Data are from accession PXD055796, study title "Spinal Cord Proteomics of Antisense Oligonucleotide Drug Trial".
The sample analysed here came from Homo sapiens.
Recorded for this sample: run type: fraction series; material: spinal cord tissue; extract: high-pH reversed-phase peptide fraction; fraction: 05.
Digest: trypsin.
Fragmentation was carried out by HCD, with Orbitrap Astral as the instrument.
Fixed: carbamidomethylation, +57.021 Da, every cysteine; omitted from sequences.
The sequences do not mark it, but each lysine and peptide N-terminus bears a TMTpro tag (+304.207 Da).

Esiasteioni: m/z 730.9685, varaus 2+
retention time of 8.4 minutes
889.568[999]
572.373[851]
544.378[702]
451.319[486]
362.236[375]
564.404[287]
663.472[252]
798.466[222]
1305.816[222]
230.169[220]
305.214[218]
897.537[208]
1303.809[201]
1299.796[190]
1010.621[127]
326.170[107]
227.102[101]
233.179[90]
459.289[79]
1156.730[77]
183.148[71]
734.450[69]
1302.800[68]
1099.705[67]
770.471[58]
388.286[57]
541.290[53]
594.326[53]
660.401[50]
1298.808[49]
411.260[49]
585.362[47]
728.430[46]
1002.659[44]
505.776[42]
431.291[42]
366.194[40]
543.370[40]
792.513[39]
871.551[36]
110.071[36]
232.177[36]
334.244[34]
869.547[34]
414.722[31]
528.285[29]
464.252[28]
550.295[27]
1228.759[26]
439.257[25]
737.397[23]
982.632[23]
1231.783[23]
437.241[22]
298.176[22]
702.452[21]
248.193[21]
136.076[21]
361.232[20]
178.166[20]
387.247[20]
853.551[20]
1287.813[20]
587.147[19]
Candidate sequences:
1. GPIPEVLK | 0.99
Mods: only the fixed ones
Formula: C56[13C]14H119N11[15N]4O17
Calculated monoisotopic mass: 1459.9259 Da
Mass error: -2.4 ppm
Matched intensity: 71%
Source protein: Cathepsin D (CTSD, P07339)
Taxon: Homo sapiens
Termini: one end was not made by the enzyme
Residues the ladder does not order: none
Interpreted peaks: 451.319 y1; 564.404 y2; 663.472 y3; 792.513 y4; 889.568 y5; 1002.659 y6; 1099.705 y7; 362.236 b1; 459.289 b2; 572.373 b3; 798.466 b5; 897.537 b6; 1010.621 b7; 871.551 y5-H2O; 334.244 a1; 431.291 a2; 544.378 a3; 770.471 a5; 869.547 a6; 982.632 a7; 227.102 internal PE; 326.170 internal PEV; 437.241 internal PIPE; 439.257 internal IPEV; 305.214 intact tag